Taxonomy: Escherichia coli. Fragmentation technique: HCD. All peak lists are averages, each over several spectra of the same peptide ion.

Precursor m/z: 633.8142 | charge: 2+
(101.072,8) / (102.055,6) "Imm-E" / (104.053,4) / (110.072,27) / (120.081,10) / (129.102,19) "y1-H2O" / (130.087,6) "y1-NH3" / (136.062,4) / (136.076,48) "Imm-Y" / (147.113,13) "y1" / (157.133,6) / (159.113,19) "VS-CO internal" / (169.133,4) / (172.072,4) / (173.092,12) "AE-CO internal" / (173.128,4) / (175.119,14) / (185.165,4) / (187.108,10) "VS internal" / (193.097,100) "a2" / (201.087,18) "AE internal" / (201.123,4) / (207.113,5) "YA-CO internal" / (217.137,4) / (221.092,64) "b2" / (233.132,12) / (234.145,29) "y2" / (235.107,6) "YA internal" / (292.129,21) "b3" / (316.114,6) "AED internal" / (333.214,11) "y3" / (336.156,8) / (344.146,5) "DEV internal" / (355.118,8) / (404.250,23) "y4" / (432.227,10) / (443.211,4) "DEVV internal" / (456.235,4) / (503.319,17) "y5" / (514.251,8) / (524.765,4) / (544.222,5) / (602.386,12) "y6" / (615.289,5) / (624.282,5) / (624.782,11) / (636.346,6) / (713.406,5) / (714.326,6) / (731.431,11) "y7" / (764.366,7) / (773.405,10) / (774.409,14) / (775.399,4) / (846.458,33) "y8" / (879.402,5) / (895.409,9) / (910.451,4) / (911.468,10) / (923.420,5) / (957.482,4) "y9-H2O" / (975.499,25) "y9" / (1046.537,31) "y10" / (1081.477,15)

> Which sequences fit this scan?
#1 GYAEDEVVAVSK [near certain]

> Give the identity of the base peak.
The ion at m/z 193.097 is a2, corresponding to the first 2 residues (GY), charge 1+, minus CO.

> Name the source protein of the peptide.
Autonomous glycyl radical cofactor (grcA, P68066), residues 37 to 48.

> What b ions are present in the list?
b2 and b3.